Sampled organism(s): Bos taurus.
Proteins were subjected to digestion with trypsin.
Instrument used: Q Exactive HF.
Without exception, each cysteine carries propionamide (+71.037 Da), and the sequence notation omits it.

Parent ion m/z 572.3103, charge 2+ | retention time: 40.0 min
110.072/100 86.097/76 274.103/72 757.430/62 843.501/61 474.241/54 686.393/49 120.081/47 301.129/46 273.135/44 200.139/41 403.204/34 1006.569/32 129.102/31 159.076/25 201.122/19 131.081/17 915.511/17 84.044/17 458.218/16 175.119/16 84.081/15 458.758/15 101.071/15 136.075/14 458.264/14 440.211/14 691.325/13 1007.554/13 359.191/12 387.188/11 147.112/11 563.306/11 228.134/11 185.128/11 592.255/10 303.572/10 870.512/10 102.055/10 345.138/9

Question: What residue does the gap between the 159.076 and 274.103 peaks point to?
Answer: The spacing of 115.027 matches aspartate (D), whose residue mass is 115.027.

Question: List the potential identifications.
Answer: {"SADIALVAGGNR": "confident, 99%"}

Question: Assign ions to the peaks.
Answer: 86.10 imm. L/I; 131.08 a2; 159.08 b2; 175.12 y1; 185.13 IA internal; 228.13 VAG internal; 274.10 b3; 359.19 a4; 387.19 b4; 403.20 y4; 440.21 b5-H2O; 474.24 y5; 563.31 prec-H2O++; 686.39 y7; 757.43 y8; 870.51 y9

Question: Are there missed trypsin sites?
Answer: No missed sites.

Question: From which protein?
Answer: Large ribosomal subunit protein uL2m (MRPL2, Q2TA12), residues 137 to 148.